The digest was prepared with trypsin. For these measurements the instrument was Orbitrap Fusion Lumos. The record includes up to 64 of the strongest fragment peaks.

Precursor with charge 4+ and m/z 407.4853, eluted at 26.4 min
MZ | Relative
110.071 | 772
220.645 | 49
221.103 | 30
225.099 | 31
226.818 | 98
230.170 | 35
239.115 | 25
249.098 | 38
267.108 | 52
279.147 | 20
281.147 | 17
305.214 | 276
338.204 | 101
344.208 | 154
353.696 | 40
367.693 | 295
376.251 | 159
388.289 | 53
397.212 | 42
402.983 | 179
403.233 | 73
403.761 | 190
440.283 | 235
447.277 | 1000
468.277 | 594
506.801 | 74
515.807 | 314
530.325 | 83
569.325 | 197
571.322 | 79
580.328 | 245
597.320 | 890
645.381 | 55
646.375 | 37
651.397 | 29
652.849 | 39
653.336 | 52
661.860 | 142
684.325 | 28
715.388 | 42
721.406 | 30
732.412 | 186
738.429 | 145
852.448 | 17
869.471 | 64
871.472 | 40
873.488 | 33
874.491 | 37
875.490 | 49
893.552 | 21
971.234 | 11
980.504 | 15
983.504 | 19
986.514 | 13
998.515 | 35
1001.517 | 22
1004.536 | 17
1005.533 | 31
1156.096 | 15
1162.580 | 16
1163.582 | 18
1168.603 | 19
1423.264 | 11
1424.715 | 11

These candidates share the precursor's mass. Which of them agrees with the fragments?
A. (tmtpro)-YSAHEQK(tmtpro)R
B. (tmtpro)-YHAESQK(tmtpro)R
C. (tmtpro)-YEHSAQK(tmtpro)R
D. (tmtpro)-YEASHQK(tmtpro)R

(tmtpro)-YEHSAQK(tmtpro)R (C). Matched fragment ions of the b and y series: 2 for A, 2 for B, 9 for C and 5 for D.

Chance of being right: 0.85
Fragment ions:
110.071,immonium H
225.099,int(HS)
239.115,int(EH-CO)
249.098,int(EH-H2O)
267.108,int(EH)
305.214,whole tag
344.208,y6^3+
367.693,b3^2+
402.983,prec-H2O^4+
403.233,prec-NH3^4+
403.761,y4^2+
440.283,a1
447.277,y5^2+
468.277,b1
506.801,y6-H2O^2+
515.807,y6^2+
569.325,a2
571.322,y7-H2O^2+
580.328,y7^2+
597.320,b2
893.552,y5